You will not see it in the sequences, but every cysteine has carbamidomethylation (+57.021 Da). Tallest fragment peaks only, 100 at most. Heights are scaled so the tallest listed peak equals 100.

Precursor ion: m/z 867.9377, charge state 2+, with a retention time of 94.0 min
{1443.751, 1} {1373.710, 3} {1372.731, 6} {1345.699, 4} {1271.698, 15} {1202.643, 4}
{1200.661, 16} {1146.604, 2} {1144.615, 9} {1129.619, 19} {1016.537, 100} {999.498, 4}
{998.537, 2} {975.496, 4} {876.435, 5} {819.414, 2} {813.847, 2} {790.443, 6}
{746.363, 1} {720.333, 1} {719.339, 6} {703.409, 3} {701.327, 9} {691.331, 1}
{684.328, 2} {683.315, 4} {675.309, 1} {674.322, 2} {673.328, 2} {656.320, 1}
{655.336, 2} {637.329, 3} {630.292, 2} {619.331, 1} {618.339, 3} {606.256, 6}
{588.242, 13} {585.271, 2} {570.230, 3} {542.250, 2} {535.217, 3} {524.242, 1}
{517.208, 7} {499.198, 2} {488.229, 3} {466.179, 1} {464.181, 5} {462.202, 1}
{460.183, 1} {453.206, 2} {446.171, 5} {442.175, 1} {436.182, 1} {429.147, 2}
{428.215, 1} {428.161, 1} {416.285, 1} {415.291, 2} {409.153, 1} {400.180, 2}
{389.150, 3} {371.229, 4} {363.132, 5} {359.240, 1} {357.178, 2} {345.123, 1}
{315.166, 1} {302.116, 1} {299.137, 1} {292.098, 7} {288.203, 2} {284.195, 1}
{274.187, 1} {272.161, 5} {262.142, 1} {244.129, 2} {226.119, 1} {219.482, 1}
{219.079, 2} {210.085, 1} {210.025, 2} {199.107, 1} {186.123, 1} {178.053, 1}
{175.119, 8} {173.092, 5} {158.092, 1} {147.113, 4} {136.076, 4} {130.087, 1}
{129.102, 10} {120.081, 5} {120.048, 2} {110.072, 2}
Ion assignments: 175.119 y1+; 288.203 y2+; 359.240 y3+; 703.409 y7+; 790.443 y8+; 1016.537 y10+; 1129.619 y11+; 1200.661 y12+; 1271.698 y13+; 1372.731 y14+; 292.098 b3+; 363.132 b4+; 464.181 b5+; 535.217 b6+; 606.256 b7+; 719.339 b8+; 158.092 y1-NH3+; 998.537 y10-H2O+; 299.137 b4-CH4SO+; 345.123 b4-H2O+; 400.180 b5-CH4SO+; 446.171 b5-H2O+; 517.208 b6-H2O+; 588.242 b7-H2O+; 701.327 b8-H2O+; 173.092 internal AT; 219.079 internal M[Oxidation]A; 226.119 internal ATA-H2O; 244.129 internal ATA; 272.161 internal SLA; 315.166 internal ATAA
Potential peptides:
1. GSM[Oxidation]ATAALPESGSSLALR, probability 0.99
Formula: C71H123N21O27S; Theoretical neutral mass: 1733.8618 Da; Share of listed intensity explained: 65%; Backbone bonds with an ion: 11 of 17; Source protein: Transmembrane protein 242 (TMEM242, Q9NWH2); Location: 64-81; Taxon: Homo sapiens; Neutral mass: 1733.861 Da; Stretches of unproven order: G1-M3, P9-E10, G12-L15

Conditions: The specimen is from Homo sapiens. Recorded for this sample: strain: primary erythroid progenitor (CFU-E) cells; material: whole cell lysate; clinical group: healthy donor; treatment: unstimulated, growth factor deprived; method: label-free LC-MS/MS, Q Exactive. Proteolytic enzyme: trypsin. Fragmentation type: HCD.